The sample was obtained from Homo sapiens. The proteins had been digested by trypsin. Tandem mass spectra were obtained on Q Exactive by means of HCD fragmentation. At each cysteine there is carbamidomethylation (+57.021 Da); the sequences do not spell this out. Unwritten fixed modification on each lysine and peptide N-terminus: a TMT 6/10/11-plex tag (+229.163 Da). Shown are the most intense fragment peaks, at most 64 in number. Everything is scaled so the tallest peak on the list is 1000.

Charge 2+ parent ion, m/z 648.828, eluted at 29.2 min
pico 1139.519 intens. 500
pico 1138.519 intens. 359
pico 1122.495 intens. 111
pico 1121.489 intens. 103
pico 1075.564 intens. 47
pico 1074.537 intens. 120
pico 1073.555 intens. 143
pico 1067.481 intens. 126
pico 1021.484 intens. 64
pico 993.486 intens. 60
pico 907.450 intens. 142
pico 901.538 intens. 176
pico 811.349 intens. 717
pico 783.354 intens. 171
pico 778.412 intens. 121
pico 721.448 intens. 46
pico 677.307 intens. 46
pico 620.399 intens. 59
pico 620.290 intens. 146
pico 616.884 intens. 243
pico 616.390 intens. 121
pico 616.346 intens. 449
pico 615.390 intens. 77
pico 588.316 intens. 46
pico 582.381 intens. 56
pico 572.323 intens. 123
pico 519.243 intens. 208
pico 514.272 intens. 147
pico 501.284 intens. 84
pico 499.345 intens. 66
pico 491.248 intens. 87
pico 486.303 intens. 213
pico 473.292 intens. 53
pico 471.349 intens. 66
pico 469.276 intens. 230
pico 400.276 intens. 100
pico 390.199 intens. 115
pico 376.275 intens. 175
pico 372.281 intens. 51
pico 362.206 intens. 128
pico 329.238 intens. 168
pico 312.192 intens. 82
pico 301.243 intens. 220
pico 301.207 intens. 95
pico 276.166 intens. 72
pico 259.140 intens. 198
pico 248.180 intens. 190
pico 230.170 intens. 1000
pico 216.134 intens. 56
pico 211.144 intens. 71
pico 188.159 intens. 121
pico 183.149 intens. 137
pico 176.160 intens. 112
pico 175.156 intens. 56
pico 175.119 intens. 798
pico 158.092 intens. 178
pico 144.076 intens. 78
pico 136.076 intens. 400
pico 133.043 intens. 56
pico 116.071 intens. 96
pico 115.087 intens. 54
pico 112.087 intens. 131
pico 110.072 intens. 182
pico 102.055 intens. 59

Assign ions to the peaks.
102.055 -> imm(E) | 112.087 -> imm(R-NH3) | 133.043 -> imm(C(cam)) | 136.076 -> imm(Y) | 158.092 -> y1-NH3 | 175.119 -> y1 | 230.170 -> intact tag | 259.140 -> y2-NH3 | 276.166 -> y2 | 312.192 -> internal-PLT | 362.206 -> a1 | 390.199 -> b1 | 469.276 -> y4-NH3 | 486.303 -> y4 | 491.248 -> a2 | 519.243 -> b2 | 620.290 -> a3 | 778.412 -> y6 | 783.354 -> a4 | 811.349 -> b4 | 907.450 -> y7 | 993.486 -> a6 | 1021.484 -> b6

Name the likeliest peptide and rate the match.
CEEYPLTR
Confidence: confident, 98%

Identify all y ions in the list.
y1, y2, y4, y6 and y7.

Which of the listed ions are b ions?
b1, b2, b4 and b6.

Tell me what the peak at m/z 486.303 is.
That peak, m/z 486.303, is y4: the last 4 residues (PLTR), charge 1+.

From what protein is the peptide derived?
Nuclear pore complex protein Nup205 (NUP205, Q92621), residues 698 to 705.